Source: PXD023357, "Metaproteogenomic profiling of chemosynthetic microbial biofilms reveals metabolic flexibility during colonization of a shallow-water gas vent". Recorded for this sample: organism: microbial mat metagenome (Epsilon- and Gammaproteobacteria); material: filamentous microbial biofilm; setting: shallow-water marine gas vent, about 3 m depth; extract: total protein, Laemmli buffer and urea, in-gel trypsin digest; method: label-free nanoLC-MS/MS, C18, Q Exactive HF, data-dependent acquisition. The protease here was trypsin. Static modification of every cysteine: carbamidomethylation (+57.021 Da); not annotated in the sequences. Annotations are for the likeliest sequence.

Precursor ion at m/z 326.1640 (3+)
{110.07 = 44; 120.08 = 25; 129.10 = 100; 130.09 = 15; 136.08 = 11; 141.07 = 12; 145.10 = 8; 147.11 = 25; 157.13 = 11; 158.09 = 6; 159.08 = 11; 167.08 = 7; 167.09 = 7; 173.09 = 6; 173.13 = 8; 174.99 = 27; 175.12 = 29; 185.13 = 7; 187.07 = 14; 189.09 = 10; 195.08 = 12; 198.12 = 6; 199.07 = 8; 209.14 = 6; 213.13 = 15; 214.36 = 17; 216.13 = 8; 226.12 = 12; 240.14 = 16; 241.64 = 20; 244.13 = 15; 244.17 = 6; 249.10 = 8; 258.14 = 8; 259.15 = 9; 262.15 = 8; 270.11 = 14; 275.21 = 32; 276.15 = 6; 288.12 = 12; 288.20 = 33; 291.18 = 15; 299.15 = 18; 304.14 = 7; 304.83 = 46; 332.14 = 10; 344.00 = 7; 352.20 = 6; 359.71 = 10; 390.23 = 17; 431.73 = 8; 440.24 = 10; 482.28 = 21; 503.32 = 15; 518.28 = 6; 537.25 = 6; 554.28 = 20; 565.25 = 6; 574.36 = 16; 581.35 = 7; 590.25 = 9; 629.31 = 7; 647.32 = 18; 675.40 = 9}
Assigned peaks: 175.12 is y1 | 288.20 is y2 | 213.13 is y3^2+ | 482.28 is y4 | 241.64 is y4^2+ | 581.35 is y5 | 291.18 is y5^2+ | 359.71 is y6^2+ | 240.14 is y6^3+ | 158.09 is y1-NH3 | 195.08 is b2-CH4SO | 332.14 is b3-CH4SO | 304.83 is precursor-CH4SO^3+ | 110.07 is immonium H
Interpretation: [-17.0265]-QM[+15.9949]HVGHLR (confidence 99%)
Mods: cyclisation to pyroglutamate on the N-terminus and oxidation on M2
Formula: C41H65N15O11S
Monoisotopic mass: 975.4709 Da
Intensity explained: 30%
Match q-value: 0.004
Neutral mass: 975.470 Da
Residues whose order the peaks leave open: Q1-M2